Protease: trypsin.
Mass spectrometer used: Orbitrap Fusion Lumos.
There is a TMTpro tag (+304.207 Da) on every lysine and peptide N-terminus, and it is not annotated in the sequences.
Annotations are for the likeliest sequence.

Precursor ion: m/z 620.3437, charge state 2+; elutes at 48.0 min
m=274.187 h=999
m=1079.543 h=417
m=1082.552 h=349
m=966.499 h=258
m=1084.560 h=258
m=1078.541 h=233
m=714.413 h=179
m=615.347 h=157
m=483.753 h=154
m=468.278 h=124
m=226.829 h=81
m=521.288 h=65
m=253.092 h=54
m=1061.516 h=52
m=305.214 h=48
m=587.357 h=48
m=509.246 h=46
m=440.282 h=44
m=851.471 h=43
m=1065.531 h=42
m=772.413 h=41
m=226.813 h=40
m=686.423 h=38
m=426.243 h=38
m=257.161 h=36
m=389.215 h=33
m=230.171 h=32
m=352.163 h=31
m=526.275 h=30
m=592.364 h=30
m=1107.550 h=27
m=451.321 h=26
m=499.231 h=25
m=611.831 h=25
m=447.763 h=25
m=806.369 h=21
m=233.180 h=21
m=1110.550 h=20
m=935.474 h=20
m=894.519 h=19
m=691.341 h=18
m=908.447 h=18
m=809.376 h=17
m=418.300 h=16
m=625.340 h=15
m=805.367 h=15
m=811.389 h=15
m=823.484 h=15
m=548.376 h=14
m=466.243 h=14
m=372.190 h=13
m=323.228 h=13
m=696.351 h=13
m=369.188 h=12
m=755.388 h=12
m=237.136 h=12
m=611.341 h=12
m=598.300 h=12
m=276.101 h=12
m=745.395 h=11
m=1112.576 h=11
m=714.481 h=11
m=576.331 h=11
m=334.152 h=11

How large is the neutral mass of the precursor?
Multiplying (m/z − 1.00728) by 2 gives a neutral mass of 1238.673 Da.

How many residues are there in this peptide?
Peptide length = 7 residues.

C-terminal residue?
Arginine (R)

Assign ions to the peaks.
mz,ion
274.19,y2+
389.22,y3+
526.28,y4+
625.34,y5+
772.41,y6+
468.28,b1+
615.35,b2+
714.41,b3+
851.47,b4+
426.24,b4++
966.50,b5+
483.75,b5++
257.16,y2-NH3+
372.19,y3-NH3+
509.25,y4-NH3+
755.39,y6-NH3+
440.28,a1+
587.36,a2+
686.42,a3+
823.48,a4+
611.34,p-H2O++
611.83,p-NH3++
237.14,internal-VH
253.09,internal-HD
352.16,internal-VHD
499.23,internal-FVHD
305.21,cleaved tag

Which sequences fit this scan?
- YFVHDVR [0.99]

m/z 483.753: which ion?
The m/z 483.753 peak is b5++, meaning the first 5 residues (YFVHD), charge 2+.